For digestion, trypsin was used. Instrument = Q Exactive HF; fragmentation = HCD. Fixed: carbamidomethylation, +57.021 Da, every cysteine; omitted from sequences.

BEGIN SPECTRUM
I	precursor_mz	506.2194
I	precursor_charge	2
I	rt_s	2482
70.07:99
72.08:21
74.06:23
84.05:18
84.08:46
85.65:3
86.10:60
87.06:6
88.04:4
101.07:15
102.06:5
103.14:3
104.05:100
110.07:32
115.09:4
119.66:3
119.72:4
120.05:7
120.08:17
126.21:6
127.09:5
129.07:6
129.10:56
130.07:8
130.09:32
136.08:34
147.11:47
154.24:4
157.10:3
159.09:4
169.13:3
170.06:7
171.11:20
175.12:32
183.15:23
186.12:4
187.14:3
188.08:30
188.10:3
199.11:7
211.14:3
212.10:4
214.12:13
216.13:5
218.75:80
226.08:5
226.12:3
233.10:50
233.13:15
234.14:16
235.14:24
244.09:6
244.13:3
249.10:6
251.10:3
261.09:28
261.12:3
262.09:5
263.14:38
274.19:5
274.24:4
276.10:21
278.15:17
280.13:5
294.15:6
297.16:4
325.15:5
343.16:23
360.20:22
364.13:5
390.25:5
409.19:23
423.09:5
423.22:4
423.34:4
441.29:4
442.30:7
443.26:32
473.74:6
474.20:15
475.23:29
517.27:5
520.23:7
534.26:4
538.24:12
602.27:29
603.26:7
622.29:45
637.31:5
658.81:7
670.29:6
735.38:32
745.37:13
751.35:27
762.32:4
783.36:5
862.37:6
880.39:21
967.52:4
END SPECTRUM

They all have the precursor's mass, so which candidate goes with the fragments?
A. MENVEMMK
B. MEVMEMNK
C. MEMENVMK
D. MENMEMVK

It is A, MENVEMMK. A count of matched b and y ions gives 9 for A, 5 for B, 5 for C and 5 for D.

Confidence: high
Labelled peaks: 147.11: y1, 278.15: y2, 409.19: y3, 538.24: y4, 637.31: y5, 751.35: y6, 880.39: y7, 261.09: b2, 474.20: b4, 129.10: y1-H2O, 130.09: y1-NH3, 520.23: y4-H2O, 233.10: a2, 325.15: int ENV-H2O, 343.16: int ENV, 72.08: imm. V, 84.05: imm. E-H2O, 84.08: imm. K-NH3, 87.06: imm. N, 102.06: imm. E, 104.05: imm. M